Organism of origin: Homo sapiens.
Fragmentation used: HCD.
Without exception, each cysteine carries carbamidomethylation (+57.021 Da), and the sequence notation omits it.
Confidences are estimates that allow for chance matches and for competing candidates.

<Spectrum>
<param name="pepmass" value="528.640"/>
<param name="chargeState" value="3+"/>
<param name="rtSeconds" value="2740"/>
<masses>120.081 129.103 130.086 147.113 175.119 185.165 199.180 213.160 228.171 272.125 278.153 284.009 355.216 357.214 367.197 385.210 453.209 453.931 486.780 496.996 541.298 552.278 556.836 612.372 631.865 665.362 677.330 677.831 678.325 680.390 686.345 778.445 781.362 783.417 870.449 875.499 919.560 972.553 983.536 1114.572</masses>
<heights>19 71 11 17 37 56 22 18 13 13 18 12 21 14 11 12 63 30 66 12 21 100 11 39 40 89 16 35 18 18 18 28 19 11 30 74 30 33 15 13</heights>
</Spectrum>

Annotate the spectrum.
y1 = 175.12 | y3 = 453.21 | y4 = 552.28 | y5 = 665.36 | y6 = 778.45 | y7 = 875.50 | y8 = 972.55 | y8++ = 486.78 | b2 = 228.17 | b6 = 612.37 | b7++ = 355.22 | b9 = 919.56 | internal IV-CO = 185.17 | internal IV = 213.16 | internal PSS = 272.13 | internal PSSL = 385.21

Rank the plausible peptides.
{"VKPSSLPPLIVYDR": 0.90}

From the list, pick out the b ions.
b2, b6, b7 and b9.

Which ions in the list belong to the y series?
y1, y3, y4, y5, y6, y7 and y8.

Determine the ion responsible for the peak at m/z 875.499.
The ion observed at m/z 875.499 is y7. It represents the last 7 residues (PLIVYDR), charge 1+.